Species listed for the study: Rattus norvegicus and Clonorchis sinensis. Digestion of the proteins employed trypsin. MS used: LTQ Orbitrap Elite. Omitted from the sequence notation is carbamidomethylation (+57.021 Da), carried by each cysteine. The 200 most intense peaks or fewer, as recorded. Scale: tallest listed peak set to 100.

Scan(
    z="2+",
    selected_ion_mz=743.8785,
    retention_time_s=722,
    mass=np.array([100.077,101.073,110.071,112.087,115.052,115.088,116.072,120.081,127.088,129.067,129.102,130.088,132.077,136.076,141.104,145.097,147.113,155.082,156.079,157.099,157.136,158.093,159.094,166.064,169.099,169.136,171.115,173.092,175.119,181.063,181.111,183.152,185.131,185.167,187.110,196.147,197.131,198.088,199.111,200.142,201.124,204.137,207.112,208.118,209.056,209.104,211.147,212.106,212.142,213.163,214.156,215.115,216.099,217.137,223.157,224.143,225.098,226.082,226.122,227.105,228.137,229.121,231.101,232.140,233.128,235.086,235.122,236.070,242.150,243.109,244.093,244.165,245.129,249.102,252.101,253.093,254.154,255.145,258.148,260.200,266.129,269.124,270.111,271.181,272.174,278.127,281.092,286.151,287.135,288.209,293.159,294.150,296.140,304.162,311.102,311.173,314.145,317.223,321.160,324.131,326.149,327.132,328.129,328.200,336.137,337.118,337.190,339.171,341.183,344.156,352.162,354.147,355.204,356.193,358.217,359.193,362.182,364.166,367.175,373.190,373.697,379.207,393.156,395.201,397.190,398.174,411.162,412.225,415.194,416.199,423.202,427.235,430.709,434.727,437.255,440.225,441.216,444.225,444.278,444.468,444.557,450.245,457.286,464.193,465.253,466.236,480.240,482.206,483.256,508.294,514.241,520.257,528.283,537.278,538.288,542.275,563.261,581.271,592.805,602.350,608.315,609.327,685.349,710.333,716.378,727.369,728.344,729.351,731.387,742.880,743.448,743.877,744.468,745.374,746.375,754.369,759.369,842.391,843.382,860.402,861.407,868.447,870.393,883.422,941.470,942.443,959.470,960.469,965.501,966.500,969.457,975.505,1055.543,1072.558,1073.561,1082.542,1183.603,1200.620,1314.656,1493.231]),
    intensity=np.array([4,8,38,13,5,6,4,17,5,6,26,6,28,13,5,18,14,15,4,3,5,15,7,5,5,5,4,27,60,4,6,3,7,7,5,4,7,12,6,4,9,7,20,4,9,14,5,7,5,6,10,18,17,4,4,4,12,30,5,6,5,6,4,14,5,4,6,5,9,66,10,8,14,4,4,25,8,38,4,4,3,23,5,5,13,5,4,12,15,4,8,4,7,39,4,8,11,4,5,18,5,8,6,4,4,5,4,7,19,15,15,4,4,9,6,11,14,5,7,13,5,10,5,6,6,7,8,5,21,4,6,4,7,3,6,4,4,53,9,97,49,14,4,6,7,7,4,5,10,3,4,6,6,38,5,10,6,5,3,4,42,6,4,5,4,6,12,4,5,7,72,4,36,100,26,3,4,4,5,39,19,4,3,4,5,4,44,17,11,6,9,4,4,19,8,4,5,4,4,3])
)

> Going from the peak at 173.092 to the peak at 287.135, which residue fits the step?
Observed difference: 114.043. Matching residue: asparagine (N). Residue mass: 114.043.

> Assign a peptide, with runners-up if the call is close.
ATNQLVDHASAFGR, confident

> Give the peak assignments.
175.12 → y1
232.14 → y2
379.21 → y3
450.25 → y4
537.28 → y5
608.32 → y6
373.19 → y7^2
860.40 → y8
430.71 → y8^2
959.47 → y9
480.24 → y9^2
1072.56 → y10
1200.62 → y11
1314.66 → y12
173.09 → b2
287.14 → b3
415.19 → b4
528.28 → b5
158.09 → y1-17
215.12 → y2-17
362.18 → y3-17
520.26 → y5-17
727.37 → y7-18
728.34 → y7-17
842.39 → y8-18
843.38 → y8-17
942.44 → y9-17
155.08 → b2-18
269.12 → b3-18
270.11 → b3-17
145.10 → a2
743.88 → parent^2
324.13 → int(DHA)
326.15 → int(TNQ-18)
344.16 → int(TNQ)
352.16 → int(VDH)
356.19 → int(NQL)
367.18 → int(HASA)
411.16 → int(DHAS)
423.20 → int(VDHA)
101.07 → immonium Q
110.07 → immonium H
112.09 → immonium R-17
120.08 → immonium F
416.20 → b4 13C
729.35 → y7-17 13C
861.41 → y8 13C
960.47 → y9 13C
1073.56 → y10 13C

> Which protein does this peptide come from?
Glyoxalase domain-containing protein 4 (CSKR_106672, A0A8T1MQ84, Clonorchis sinensis), residues 185 to 198 (shared; other genes: 1).

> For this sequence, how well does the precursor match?
Theoretical m/z 743.8735; mass error +6.7 ppm.

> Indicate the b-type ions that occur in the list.
b2, b3, b4 and b5.

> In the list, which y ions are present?
y1, y2, y3, y4, y5, y6, y7, y8, y9, y10, y11 and y12.